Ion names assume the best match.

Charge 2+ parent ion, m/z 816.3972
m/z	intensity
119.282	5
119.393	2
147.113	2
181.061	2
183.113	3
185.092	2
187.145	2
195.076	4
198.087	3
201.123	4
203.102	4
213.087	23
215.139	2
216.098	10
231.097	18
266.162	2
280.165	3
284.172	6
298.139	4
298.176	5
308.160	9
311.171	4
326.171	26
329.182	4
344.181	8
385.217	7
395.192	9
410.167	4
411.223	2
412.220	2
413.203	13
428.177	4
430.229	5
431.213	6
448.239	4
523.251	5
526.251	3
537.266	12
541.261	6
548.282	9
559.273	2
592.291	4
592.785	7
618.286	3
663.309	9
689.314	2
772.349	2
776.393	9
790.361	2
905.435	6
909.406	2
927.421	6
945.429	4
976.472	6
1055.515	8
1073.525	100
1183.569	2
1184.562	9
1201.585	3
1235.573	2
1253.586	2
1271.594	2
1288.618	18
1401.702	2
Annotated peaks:
y1 +K 147.11
y2 +H 284.17
y3 +T 385.22
y4 +Y 548.28
y5 +D 663.31
y6 +I 776.39
y7 +E 905.44
y8 +A 976.47
y9 +P 1073.53
y9++ 537.27
y10 +Q 1201.59
y11 +S 1288.62
y12 +I 1401.70
b2 +ET 231.10
b3 +I 344.18
b4 +S 431.21
b5 +Q 559.27
y2-H2O 266.16
y9-H2O 1055.52
y10-H2O 1183.57
y10-NH3 1184.56
y10-H2O++ 592.29
y10-NH3++ 592.79
y11-NH3 1271.59
b2-H2O 213.09
b3-H2O 326.17
b4-H2O 413.20
b5-H2O 541.26
a2 203.10
IS-H2O internal 183.11
TI-CO internal 187.15
SQ-H2O internal 198.09
IS internal 201.12
TI internal 215.14
SQ internal 216.10
PAE internal 298.14
ISQ-H2O internal 311.17
ISQ internal 329.18
PAEI internal 411.22
TISQ internal 430.23
PAEID internal 526.25
PAEIDY internal 689.31
Hits:
1. ETISQPAEIDYTHK [0.99]
Formula: C71H110N18O26
Intensity explained: 82%
Cleavages seen: 12 of 13
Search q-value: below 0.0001
Protein match: Elongation factor G (fusA, A1B023)
Species: Paracoccus denitrificans
Measured neutral mass: 1630.780 Da
Residues whose order the peaks leave open: E1-T2

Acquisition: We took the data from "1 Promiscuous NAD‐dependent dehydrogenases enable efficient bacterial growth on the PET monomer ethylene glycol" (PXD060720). The sample is from Paracoccus denitrificans SD1. Conditions of this sample: material: cells. The digestion used trypsin. Measured on Orbitrap Exploris 480 (HCD).